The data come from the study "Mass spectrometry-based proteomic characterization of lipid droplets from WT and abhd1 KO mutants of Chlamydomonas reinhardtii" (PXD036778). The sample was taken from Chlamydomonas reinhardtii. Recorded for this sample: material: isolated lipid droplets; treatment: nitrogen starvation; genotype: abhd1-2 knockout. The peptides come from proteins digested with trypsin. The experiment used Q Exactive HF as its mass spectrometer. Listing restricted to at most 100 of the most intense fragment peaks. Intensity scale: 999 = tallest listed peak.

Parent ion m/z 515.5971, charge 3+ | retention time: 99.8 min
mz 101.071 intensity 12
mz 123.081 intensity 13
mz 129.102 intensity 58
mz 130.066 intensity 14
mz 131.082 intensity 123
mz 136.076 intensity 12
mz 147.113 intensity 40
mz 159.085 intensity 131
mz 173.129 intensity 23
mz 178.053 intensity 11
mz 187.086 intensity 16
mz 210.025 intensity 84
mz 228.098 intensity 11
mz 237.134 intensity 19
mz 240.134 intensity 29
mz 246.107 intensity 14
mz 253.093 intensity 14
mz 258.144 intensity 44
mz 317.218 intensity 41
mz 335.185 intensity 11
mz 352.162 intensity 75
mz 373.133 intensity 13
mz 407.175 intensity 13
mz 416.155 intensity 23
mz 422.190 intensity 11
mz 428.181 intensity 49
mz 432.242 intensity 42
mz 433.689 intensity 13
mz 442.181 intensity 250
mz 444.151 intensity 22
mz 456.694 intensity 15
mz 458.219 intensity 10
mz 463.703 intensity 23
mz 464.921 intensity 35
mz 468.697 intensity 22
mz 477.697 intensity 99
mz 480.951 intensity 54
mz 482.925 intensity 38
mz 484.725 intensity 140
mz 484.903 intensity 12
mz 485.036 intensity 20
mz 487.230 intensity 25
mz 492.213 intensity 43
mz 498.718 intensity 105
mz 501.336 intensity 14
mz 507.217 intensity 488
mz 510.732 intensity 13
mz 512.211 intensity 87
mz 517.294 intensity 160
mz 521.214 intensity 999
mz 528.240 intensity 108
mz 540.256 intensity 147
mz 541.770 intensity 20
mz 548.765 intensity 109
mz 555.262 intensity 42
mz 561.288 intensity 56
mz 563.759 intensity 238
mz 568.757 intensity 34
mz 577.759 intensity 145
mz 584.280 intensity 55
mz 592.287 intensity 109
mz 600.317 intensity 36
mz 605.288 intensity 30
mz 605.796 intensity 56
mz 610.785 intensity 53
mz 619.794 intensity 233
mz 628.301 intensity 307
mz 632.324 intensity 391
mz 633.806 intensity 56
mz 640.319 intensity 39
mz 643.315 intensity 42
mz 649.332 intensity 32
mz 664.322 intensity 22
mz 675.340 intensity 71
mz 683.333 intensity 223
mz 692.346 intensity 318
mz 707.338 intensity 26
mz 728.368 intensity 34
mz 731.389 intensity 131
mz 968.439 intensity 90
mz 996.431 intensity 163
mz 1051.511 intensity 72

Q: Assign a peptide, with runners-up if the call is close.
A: VHDYLWVAEDGLK
Chance of being right: 99%

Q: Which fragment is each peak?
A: 632.324 -> y6 | 628.301 -> b5 | 731.389 -> y7 | 352.162 -> b3 | 129.102 -> y1-H2O | 561.288 -> y5 | 432.242 -> y4 | 317.218 -> y3 | 147.113 -> y1 | 600.317 -> a5 | 237.134 -> b2 | 136.076 -> Y immonium

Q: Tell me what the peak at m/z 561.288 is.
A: m/z 561.288 is identified as y5, representing the last 5 residues (EDGLK), charge 1+.

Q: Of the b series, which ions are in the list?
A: b2, b3 and b5.

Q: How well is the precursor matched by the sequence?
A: That is an error of +1.5 ppm, since the calculated m/z is 515.5963.

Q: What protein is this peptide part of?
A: Terpene cyclase/mutase family member (CHLRE_01g011100v5, A0A2K3E5J2), residues 393 to 405.